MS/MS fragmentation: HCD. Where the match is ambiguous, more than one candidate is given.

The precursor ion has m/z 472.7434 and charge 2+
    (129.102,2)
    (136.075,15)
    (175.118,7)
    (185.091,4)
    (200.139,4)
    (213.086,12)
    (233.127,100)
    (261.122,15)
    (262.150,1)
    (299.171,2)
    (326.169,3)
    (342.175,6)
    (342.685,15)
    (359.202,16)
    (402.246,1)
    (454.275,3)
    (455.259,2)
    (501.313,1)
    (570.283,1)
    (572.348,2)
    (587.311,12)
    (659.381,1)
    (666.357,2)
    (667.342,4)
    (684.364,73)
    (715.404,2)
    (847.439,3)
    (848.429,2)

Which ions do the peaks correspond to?
175.118 [y1+], 262.150 [y2+], 359.202 [y3+], 587.311 [y5+], 684.364 [y6+], 342.685 [y6++], 261.122 [b2+], 342.175 [y3-NH3+], 454.275 [y4-H2O+], 455.259 [y4-NH3+], 570.283 [y5-NH3+], 666.357 [y6-H2O+], 667.342 [y6-NH3+], 233.127 [a2+], 185.091 [internal PS], 213.086 [internal PD], 326.169 [internal PDL], 136.075 [Y immonium]

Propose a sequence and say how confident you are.
PYPDLPSR - very high

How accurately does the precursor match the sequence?
Taking 472.7454 as the calculated m/z, the error equals -4.3 ppm.

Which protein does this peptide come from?
Tripartite motif-containing protein 16-like protein (TRIM16L, Q309B1), residues 188 to 195; it is shared, with other genes numbering 1.

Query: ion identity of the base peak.
You are looking at a2+ at m/z 233.127, which corresponds to the first 2 residues (PY), charge 1+, minus CO.

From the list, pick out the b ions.
b2.